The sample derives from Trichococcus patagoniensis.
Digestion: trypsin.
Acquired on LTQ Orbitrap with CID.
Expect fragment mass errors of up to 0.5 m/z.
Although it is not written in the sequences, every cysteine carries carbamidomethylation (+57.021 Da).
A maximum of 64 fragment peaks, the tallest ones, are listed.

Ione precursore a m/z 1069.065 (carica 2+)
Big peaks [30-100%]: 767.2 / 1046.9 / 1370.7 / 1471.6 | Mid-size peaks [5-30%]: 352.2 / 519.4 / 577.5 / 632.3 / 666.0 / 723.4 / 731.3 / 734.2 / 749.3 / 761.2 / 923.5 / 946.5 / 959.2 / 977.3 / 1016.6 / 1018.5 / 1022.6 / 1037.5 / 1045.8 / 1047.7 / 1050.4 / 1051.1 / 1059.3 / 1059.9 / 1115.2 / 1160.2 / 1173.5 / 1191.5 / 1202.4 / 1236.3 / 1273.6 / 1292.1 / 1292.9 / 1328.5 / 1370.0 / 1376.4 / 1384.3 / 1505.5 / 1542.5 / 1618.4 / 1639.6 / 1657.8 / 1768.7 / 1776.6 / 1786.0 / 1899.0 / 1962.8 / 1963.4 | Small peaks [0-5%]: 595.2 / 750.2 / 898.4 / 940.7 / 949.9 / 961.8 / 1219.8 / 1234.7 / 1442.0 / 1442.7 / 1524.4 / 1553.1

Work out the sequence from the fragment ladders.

Taking the precursor at m/z 1069.065 with its charge of 2+, we get a neutral mass of 2136.115 Da.

y series, C-terminal end first, starting from the mass of water plus a proton (19.018):
y 632.3: +613.3 = a gap, left open
y 761.2: +128.9 = E
y 946.5: +185.3 = a gap, perhaps A + N, or G + K/Q
y 1059.3: +112.8 = L/I
y 1160.2: +100.9 = T
y 1273.6: +113.4 = L/I
y 1370.7: +97.1 = P
y 1471.6: +100.9 = T
y 1542.5: +70.9 = A
y 1657.8: +115.3 = D
y 1786.0: +128.2 = K/Q
y 1899.0: +113.0 = L/I
Subtracting the last y ion from MH+: 238.1 = a gap, perhaps H + T

Series: b; read from: N-terminus; start: a proton (1.007):
b 352.2: +351.2 = a gap, left open
b 595.2: +243.0 = a gap, perhaps D + K/Q, or E + N, or G + W, or R + S
b 666.0: +70.8 = A
b 767.2: +101.2 = T
b 977.3: +210.1 = a gap, perhaps L/I + P
b 1191.5: +214.2 = a gap, perhaps D + V, or L/I + T
b 1376.4: +184.9 = a gap, perhaps A + N, or G + K/Q
b 1505.5: +129.1 = E
b 1618.4: +112.9 = L/I
b 1776.6: +158.2 = a gap, perhaps A + S, or G + T
b 1962.8: +186.2 = W
MH+ less water exceeds the last b ion by 156.3, corresponding to R

Together the steps give (238.1 Da)L(K/Q)DATPLTL(184.9 Da)EL(158.2 Da)WR, with each open stretch written as its mass. Any L could be I.

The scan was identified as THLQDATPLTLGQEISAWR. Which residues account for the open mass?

238.1 = TH (calculated 238.107)
184.9 = GQ (calculated 185.080)
158.2 = SA (calculated 158.069)
Whole peptide: calculated 2136.096 Da, measured 2136.115.

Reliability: 99%
Peaks accounted for: 352.2 [b3], 595.2 [b5], 632.3 [y5], 666.0 [b6], 749.3 [b7-18], 761.2 [y6], 767.2 [b7], 946.5 [y8], 949.9 [y17^2], 959.2 [b9-18], 977.3 [b9], 1018.5 [y18^2], 1050.4 [a10], 1059.3 [y9], 1059.9 [p-18^2], 1160.2 [y10], 1173.5 [b11-18], 1191.5 [b11], 1273.6 [y11], 1370.7 [y12], 1376.4 [b13], 1471.6 [y13], 1505.5 [b14], 1542.5 [y14], 1618.4 [b15], 1639.6 [y15-18], 1657.8 [y15], 1768.7 [y16-17], 1776.6 [b17], 1786.0 [y16], 1899.0 [y17], 1962.8 [b18]